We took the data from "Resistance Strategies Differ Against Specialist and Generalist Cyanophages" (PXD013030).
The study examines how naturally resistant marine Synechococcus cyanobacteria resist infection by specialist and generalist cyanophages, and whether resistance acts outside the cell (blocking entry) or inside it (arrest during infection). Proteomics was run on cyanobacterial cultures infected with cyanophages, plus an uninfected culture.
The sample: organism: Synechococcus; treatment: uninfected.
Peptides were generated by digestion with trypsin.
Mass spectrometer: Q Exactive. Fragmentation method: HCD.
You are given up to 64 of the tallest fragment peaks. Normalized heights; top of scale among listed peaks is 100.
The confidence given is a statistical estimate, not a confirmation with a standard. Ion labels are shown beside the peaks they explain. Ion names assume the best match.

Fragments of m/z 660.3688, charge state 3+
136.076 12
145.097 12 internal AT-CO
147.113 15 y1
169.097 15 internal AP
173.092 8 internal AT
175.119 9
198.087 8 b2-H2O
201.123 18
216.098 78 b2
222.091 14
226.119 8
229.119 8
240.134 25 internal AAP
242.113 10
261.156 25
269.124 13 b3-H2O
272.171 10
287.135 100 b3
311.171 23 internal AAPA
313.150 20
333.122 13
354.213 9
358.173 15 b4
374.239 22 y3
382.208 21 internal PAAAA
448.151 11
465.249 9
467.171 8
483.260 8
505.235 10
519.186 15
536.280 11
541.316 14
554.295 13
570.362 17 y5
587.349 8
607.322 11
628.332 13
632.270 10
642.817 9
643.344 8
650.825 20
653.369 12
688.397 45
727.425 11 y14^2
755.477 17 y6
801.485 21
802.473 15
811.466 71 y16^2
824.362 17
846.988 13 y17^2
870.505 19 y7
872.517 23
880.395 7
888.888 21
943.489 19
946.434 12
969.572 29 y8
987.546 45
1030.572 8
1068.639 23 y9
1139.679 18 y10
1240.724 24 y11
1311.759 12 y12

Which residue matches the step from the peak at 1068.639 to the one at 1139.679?
The gap amounts to 71.040; the matching residue is alanine (A) at residue mass 71.037.

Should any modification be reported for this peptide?
Yes, the peptide has carbamidomethylation on K15.

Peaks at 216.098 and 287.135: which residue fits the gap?
The difference is 71.037, which corresponds to alanine (A), residue mass 71.037.

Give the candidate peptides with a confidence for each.
TNAAPAAAATAVVDK(cam)PVVQK (0.90)